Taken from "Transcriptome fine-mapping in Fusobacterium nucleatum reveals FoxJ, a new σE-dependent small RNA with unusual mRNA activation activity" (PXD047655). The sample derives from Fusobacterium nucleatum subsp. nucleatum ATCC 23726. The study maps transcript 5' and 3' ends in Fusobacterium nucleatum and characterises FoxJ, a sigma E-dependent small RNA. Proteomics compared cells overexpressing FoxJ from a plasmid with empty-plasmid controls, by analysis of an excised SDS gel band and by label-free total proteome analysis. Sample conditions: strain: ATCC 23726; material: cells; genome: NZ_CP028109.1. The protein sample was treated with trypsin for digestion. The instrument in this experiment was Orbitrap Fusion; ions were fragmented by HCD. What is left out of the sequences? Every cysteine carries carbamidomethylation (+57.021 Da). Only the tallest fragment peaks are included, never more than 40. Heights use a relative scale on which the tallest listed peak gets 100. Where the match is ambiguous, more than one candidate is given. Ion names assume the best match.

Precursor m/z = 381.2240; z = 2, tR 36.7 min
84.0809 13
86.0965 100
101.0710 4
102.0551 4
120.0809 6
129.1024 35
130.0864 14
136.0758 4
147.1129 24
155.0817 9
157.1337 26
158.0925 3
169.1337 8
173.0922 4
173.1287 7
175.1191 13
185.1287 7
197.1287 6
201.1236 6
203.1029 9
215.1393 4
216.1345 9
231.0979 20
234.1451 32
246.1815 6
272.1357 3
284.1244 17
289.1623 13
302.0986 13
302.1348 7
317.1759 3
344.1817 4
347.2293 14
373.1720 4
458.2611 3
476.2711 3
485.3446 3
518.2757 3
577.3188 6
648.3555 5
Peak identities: y1 +K = 147.1129; y2 +S = 234.1451; y3 +L = 347.2293; y4 +E = 476.2711; y5 +T = 577.3188; y5^2 = 289.1623; y6 +A = 648.3555; b2 +LA = 185.1287; y1-H2O = 129.1024; y1-NH3 = 130.0864; y2-H2O = 216.1345; y4-H2O = 458.2611; a2 = 157.1337; internal AT-H2O = 155.0817; internal AT = 173.0922; internal LS-CO = 173.1287; internal LS = 201.1236; internal TE-CO = 203.1029; internal TE = 231.0979; internal ATE-H2O = 284.1244; internal ATE = 302.1348; internal TEL = 344.1817; imm. K-NH3 = 84.0809; imm. L/I = 86.0965; imm. E = 102.0551
Plausible peptides: {"LATELSK": "secure"}
Mass error: +0.5 ppm
Bond coverage: 6 of 6
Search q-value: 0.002
Precursor neutral mass: 760.433 Da
Stretches of unproven order: none